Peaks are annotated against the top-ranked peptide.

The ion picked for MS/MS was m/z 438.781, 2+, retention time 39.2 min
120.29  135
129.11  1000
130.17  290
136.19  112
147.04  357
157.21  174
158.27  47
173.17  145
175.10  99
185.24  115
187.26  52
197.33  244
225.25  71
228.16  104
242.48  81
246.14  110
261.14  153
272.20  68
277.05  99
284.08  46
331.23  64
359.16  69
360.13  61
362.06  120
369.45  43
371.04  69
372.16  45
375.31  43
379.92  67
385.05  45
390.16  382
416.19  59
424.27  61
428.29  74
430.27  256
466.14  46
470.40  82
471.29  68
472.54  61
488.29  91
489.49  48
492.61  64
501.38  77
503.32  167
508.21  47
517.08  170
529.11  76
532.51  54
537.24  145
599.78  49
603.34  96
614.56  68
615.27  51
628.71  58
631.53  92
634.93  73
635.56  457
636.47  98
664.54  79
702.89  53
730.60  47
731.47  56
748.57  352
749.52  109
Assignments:
y1 147.04
y2 246.14
y3 359.16
y4 488.29
y5 635.56
y6 748.57
b5 631.53
y1-18 129.11
y2-18 228.16
y4-18 470.40
y6-17 731.47
b2-17 225.25
b4-17 501.38
imm F 120.29
y5 isotope 636.47
y6 isotope 749.52
Candidates:
* KLFELVK [0.99]
Chemical formula: C43H73N9O10; Calculated mass: 875.5480 Da; Intensity explained: 41%; Backbone bonds with an ion: 6 of 6; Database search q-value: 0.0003

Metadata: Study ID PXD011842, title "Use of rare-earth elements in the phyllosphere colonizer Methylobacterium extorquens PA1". Organism(s): Methylorubrum extorquens PA1. Conditions of this sample: strain: PA1; material: bacterial cells. Digested with trypsin. The fragmentation method was HCD, and the measurements were made on Orbitrap Fusion. Fragment masses are of low resolution, good to about 0.5 m/z.